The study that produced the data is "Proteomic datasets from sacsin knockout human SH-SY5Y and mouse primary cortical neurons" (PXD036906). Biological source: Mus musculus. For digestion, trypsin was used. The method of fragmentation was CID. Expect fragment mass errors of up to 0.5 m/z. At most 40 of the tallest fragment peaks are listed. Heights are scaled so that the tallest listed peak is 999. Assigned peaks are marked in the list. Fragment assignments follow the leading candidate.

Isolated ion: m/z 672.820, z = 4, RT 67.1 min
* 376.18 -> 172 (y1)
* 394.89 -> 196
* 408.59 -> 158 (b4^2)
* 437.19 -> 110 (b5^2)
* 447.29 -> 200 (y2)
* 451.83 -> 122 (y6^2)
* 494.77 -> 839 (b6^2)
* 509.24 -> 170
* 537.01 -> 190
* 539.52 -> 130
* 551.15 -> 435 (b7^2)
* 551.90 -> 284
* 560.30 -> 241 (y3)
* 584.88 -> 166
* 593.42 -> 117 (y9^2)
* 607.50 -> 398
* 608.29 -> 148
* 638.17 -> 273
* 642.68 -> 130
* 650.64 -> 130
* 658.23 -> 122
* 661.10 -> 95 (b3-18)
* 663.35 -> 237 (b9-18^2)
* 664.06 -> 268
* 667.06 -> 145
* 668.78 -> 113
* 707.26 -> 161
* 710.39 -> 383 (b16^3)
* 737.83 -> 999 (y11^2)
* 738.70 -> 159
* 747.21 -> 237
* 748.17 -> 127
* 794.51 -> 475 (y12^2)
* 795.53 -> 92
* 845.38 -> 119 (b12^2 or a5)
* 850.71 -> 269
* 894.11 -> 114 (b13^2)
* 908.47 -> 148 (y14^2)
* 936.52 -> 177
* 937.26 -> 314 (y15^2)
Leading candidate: (+229.16)-EC(+57.02)C(+57.02)HGDLLEC(+57.02)ADD(-18.01)RADLAK(+229.16)
Confidence in the match: 0.35
Alternative assignments: (+229.16)-EC(+57.02)C(+57.02)HGDLLEC(+57.02)AD(-18.01)DRADLAK(+229.16) [0.30]; (+229.16)-EC(+57.02)C(+57.02)HGDLLE(-18.01)C(+57.02)ADDRADLAK(+229.16) [0.15]; (+229.16)-EC(+57.02)C(+57.02)HGDLLEC(+57.02)ADDRAD(-18.01)LAK(+229.16) [0.05]
Measured neutral mass: 2687.251 Da